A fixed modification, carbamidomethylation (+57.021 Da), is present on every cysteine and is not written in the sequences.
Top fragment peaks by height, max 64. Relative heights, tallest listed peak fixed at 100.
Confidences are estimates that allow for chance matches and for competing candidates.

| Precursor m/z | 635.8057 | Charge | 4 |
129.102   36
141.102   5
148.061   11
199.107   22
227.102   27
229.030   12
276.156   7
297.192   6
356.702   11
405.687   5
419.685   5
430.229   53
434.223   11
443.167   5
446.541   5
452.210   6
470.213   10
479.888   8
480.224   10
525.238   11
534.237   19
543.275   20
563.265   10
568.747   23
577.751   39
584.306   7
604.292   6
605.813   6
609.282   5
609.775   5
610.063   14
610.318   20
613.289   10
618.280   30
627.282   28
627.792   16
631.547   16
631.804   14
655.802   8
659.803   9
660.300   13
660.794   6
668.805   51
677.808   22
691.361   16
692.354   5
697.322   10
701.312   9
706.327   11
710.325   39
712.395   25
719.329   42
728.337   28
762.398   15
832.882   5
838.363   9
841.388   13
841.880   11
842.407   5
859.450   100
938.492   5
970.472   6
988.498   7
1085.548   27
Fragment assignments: y8 (859.450), y8++ (430.229), b13-H2O++ (668.805), b14-H2O++ (719.329), b11++ (577.751), b12-H2O++ (618.280), b14++ (728.337), b12++ (627.282), y10 (1085.548), int. PE (227.102), b11-H2O++ (568.747), b13++ (677.808), int. TP (199.107), y10++ (543.275), b10++ (534.237), prec-NH3++++ (631.547), y6 (691.361), y7 (762.398), b16++ (841.388), b10-H2O++ (525.238), y1 (148.061), y4 (434.223), b9++ (470.213), y5 (563.265), b7 (701.312), b8 (838.363), int. PAKEGT (584.306), y9 (988.498), y2 (276.156), int. PAK (297.192), b13+++ (452.210), y9-H2O (970.472), b4-NH3 (443.167), b16-NH3++ (832.882), b8++ (419.685)
Interpretation: KGCNPSGHTQSVTTPEPAKEGTKE
Est. probability: 99%
Modifications: only the fixed ones
Precursor mass error: -1.4 ppm
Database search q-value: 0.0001
Protein match: Breast carcinoma-amplified sequence 1 (BCAS1, O75363)
Residues: 341-364
Precursor neutral mass: 2539.194 Da
Residues whose order the peaks leave open: K1-G7, G21-T22

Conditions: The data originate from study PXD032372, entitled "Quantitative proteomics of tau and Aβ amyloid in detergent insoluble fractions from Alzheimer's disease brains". Sample: Homo sapiens. The sample: material: frontal cortex; clinical group: Alzheimer's disease. Protease used: Lys-N. MS instrument: Orbitrap Eclipse | fragmentation: HCD.